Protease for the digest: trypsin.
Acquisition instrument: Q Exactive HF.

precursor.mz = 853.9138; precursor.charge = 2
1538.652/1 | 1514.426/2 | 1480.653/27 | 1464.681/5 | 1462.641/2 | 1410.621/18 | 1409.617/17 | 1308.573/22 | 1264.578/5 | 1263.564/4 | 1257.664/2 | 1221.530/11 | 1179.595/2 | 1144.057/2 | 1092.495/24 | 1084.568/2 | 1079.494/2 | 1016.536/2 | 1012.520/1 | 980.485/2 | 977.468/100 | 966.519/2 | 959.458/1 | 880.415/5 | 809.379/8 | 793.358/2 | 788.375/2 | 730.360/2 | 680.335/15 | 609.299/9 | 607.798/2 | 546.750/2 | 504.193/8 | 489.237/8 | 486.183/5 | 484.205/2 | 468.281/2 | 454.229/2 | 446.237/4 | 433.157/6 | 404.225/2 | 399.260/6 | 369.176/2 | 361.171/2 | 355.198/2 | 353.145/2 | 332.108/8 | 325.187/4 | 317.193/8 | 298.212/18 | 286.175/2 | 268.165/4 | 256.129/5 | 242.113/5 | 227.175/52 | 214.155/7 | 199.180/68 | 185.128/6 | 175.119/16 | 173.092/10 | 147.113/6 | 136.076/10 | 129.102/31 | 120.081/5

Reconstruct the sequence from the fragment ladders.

Neutral mass 1705.813 Da (precursor m/z 853.9138, 2+).

y fragments, read from the C-terminus, starting with one water and one proton (19.018):
y1 175.119: +156.101 = R
y3 317.193: +142.074 = tentatively A + A
y4 446.237: +129.044 = E
y5 609.299: +163.062 = Y
y6 680.335: +71.036 = A
y7 809.379: +129.044 = E
y8 880.415: +71.036 = A
y9 977.468: +97.053 = P
y10 1092.495: +115.027 = D
y11 1221.530: +129.035 = E
What remains between the final y ion and the whole peptide (MH+)? 485.29 = an unread stretch

That gives <gap 485.29>EDPAEAYE<gap 142.074>R; these steps do not settle the rest.

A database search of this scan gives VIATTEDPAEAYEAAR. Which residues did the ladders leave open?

VIATT weighs 485.285, for the gap of 485.29.
AA weighs 142.074, for the gap of 142.074.
Whole peptide: calculated 1705.816 Da, measured 1705.813.

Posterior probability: 0.99
Interpreted peaks: immonium Y = 136.076 | y_1 = 175.119 | internal IAT-H2O = 268.165 | internal IAT = 286.175 | y_3 = 317.193 | internal PAEA = 369.176 | y_4 = 446.237 | b_5-H2O = 468.281 | y_9++ = 489.237 | y_10++ = 546.750 | y_5 = 609.299 | y_6 = 680.335 | b_7 = 730.360 | y_7 = 809.379 | y_8 = 880.415 | y_9-H2O = 959.458 | y_9 = 977.468 | y_10 = 1092.495 | y_11 = 1221.530